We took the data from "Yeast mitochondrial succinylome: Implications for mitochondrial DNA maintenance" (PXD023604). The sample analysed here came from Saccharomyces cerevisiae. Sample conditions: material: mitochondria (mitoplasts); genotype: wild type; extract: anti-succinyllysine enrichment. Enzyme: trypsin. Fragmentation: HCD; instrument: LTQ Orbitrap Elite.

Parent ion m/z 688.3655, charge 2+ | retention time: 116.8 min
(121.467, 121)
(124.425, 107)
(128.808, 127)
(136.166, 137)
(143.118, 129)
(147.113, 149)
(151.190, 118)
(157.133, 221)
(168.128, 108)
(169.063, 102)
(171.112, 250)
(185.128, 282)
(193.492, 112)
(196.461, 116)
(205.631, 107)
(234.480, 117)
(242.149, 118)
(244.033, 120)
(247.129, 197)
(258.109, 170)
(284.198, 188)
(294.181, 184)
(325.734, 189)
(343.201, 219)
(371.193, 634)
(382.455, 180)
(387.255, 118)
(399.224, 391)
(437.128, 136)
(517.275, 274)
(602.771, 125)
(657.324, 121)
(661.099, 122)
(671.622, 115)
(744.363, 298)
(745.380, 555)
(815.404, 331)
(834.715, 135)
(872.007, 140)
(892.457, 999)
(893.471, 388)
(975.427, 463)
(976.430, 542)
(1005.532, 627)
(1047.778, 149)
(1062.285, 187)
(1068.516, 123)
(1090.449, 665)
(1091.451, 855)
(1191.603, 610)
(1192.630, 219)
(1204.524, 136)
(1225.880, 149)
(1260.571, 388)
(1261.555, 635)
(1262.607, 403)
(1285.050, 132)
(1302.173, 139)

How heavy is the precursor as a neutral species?
1374.716 Da, i.e. (m/z − 1.00728) × 2.

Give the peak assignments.
y3 (517.275), y5 (745.380), y6 (892.457), y7 (1005.532), y9 (1191.603), b2 (185.128), b3 (242.149), b4 (371.193), a2 (157.133), internal AGE (258.109)

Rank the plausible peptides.
LAGEIFDLK[Succinyl]NR
Confidence: 99%

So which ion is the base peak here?
Assignment for m/z 892.457: y6, i.e. the last 6 residues (FDLKNR), charge 1+.

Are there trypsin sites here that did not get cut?
None.

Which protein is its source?
Mitochondrial inner membrane m-AAA protease component YTA12 (YTA12, P40341), residues 537 to 547.

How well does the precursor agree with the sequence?
We calculate m/z 688.3644, so the error is +1.5 ppm.